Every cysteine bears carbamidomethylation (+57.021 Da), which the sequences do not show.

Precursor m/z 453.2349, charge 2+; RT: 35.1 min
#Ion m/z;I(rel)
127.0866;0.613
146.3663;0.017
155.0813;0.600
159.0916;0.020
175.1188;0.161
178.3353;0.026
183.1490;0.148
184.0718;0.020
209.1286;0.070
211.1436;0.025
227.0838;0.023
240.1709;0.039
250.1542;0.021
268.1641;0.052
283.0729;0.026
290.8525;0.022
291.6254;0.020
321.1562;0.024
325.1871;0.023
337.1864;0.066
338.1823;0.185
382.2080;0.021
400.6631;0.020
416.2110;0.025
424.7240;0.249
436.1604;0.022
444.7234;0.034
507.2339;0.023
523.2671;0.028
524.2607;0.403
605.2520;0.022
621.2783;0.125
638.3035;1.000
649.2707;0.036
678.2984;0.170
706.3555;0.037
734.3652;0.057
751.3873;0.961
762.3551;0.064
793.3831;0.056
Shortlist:
1. GPLNWYR	secure, 99%
Modified residues: none | Elemental formula: C43H60N12O10 | Calculated monoisotopic mass: 904.4555 Da | Precursor mass error: -0.3 ppm | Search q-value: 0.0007 | Protein: Bifunctional epoxide hydrolase 2 (EPHX2, P34913)
What each peak is: 175.1188 [y(1)], 338.1823 [y(2)], 524.2607 [y(3)], 638.3035 [y(4)], 751.3873 [y(5)], 424.7240 [y(6)^2+], 155.0813 [b(2)], 268.1641 [b(3)], 382.2080 [b(4)], 321.1562 [y(2)-NH3], 507.2339 [y(3)-NH3], 621.2783 [y(4)-NH3], 734.3652 [y(5)-NH3], 416.2110 [y(6)-NH3^2+], 250.1542 [b(3)-H2O], 127.0866 [a(2)], 240.1709 [a(3)], 444.7234 [p-NH3^2+], 183.1490 [int PL-CO], 211.1436 [int PL], 325.1871 [int PLN], 159.0916 [W immonium]

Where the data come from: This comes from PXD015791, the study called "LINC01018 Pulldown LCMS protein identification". The sample is from Homo sapiens. Sample conditions: strain: humanized TK-NOG mouse; material: liver tissue lysate; treatment: no RNA control pull-down; extract: biotin-RNA pull-down eluate. The protease used was trypsin. Recorded with HCD fragmentation (instrument: Orbitrap Fusion Lumos).